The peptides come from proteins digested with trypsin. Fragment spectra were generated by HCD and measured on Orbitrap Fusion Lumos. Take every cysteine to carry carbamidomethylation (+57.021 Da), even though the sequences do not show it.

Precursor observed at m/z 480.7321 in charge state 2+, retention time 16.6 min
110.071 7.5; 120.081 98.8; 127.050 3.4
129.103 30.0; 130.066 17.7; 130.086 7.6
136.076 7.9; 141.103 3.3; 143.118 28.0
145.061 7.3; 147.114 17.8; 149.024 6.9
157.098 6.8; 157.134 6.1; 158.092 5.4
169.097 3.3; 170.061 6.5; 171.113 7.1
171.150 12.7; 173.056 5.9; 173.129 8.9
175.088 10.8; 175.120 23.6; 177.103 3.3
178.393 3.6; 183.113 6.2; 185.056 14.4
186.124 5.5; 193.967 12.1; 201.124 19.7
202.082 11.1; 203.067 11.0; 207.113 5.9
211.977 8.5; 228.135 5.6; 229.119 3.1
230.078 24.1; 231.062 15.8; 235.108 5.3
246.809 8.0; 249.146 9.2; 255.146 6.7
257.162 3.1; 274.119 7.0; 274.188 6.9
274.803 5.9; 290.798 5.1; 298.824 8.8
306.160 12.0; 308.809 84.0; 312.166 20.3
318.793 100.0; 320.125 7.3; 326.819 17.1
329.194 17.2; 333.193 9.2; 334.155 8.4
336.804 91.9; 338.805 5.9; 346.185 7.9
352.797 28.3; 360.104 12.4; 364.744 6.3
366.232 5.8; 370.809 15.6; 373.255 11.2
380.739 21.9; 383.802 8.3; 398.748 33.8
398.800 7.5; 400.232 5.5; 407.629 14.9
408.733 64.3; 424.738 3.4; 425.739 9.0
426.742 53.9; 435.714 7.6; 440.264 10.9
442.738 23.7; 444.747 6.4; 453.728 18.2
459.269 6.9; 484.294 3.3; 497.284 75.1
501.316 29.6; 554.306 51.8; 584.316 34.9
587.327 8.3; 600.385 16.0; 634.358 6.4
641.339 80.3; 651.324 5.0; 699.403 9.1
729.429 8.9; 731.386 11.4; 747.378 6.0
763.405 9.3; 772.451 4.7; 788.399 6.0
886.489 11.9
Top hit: no confident match
Neutral mass: 959.450 Da